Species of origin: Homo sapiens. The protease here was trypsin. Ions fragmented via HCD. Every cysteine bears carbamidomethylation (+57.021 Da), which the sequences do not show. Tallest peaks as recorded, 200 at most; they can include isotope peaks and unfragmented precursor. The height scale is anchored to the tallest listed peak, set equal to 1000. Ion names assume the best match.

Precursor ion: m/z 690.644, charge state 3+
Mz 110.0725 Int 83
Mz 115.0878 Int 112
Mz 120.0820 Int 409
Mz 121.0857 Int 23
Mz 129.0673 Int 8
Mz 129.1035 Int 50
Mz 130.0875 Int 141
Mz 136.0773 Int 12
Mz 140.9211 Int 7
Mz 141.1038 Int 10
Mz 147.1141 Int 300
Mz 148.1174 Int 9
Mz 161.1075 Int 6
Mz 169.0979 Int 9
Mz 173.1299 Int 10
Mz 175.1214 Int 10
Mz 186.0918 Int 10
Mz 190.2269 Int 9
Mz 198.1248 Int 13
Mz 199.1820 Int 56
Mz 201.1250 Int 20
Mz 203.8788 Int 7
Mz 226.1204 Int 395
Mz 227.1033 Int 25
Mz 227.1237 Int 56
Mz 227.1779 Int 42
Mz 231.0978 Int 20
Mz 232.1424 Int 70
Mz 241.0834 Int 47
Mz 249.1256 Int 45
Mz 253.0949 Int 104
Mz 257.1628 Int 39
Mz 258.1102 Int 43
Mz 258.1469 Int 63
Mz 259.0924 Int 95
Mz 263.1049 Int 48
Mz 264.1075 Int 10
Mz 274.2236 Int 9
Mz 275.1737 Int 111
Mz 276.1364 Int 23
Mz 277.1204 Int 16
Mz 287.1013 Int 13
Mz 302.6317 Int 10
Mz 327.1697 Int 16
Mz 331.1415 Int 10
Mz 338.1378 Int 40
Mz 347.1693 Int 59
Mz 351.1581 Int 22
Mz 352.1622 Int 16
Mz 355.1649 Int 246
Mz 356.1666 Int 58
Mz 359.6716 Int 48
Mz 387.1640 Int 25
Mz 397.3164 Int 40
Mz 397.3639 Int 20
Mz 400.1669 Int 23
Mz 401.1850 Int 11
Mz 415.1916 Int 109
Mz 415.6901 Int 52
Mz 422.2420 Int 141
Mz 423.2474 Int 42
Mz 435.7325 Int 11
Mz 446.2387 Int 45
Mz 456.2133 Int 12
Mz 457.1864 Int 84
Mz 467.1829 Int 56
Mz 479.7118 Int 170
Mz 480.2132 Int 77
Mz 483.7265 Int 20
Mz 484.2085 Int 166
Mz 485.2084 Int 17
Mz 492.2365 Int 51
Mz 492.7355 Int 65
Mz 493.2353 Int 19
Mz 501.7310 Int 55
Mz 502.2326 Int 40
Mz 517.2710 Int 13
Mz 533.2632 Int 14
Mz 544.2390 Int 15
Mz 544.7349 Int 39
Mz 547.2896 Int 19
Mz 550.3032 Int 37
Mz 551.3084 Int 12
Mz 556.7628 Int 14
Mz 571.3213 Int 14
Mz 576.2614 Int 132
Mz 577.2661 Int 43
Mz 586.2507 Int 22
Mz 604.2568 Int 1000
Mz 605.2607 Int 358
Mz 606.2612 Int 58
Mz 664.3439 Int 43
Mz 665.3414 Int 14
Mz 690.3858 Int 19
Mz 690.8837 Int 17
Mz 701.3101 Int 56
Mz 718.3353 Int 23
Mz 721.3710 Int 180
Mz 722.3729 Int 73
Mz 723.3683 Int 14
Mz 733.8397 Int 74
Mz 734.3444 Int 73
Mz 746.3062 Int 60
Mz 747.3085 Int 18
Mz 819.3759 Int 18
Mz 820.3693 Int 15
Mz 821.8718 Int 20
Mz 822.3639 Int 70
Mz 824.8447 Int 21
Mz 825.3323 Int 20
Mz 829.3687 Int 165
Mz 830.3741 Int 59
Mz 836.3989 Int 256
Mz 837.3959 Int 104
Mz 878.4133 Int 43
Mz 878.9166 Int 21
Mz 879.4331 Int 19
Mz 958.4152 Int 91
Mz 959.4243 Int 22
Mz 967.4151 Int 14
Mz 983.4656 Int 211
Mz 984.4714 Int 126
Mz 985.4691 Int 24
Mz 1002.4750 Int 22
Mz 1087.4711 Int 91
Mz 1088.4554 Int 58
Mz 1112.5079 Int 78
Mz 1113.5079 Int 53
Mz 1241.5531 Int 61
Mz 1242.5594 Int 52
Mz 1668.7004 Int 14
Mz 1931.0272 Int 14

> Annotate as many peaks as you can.
immonium H: 110.0725
immonium F: 120.0820
immonium F isotope: 121.0857
y1-H2O: 129.1035
y1-NH3: 130.0875
y1: 147.1141
y1 isotope: 148.1174
PQ-CO internal: 198.1248
PQ internal: 226.1204
PQ internal isotope: 227.1237
EE-CO internal: 231.0978
EE-H2O internal: 241.0834
EF-CO internal: 249.1256
b2: 253.0949
y2-H2O: 257.1628
QE internal: 258.1102
y2-NH3: 258.1469
EE internal: 259.0924
DF internal: 263.1049
DF internal isotope: 264.1075
y2: 275.1737
QF internal: 276.1364
EF internal: 277.1204
DGN internal: 287.1013
b5++: 302.6317
b6++: 351.1581
PQE internal: 355.1649
PQE internal isotope: 356.1666
b3: 400.1669
b7++: 415.1916
b7++ isotope: 415.6901
y3: 422.2420
y3 isotope: 423.2474
b4: 457.1864
b8++: 479.7118
b8++ isotope: 480.2132
y8-NH3++: 483.7265
PQEE internal: 484.2085
PQEE internal isotope: 485.2084
y8++: 492.2365
FPQE internal: 502.2326
y4: 550.3032
y4 isotope: 551.3084
y9++: 556.7628
a5: 576.2614
a5 isotope: 577.2661
b5-H2O: 586.2507
b5: 604.2568
b5 isotope: 605.2607
b5 2nd isotope: 606.2612
y5: 664.3439
y5 isotope: 665.3414
b6: 701.3101
y6: 721.3710
y6 isotope: 722.3729
y12++: 733.8397
y12++ isotope: 734.3444
PQEEFD internal: 746.3062
PQEEFD internal isotope: 747.3085
y7-NH3: 819.3759
b14++: 824.8447
b7: 829.3687
b7 isotope: 830.3741
y7: 836.3989
y7 isotope: 837.3959
b8: 958.4152
b8 isotope: 959.4243
y8: 983.4656
y8 isotope: 984.4714
y8 2nd isotope: 985.4691
y9: 1112.5079
y9 isotope: 1113.5079
y10: 1241.5531
y10 isotope: 1242.5594

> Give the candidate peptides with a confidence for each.
1. HDFGFPQEEFDGNQFQK (confidence 0.99)

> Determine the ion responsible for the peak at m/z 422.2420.
m/z 422.2420 is labelled y3, which refers to the last 3 residues (FQK), charge 1+.

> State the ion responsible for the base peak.
m/z 604.2568 represents b5, namely the first 5 residues (HDFGF), charge 1+.

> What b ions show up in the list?
b2, b3, b4, b5, b6, b7, b8 and b14.

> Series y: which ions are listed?
y1, y2, y3, y4, y5, y6, y7, y8, y9, y10 and y12.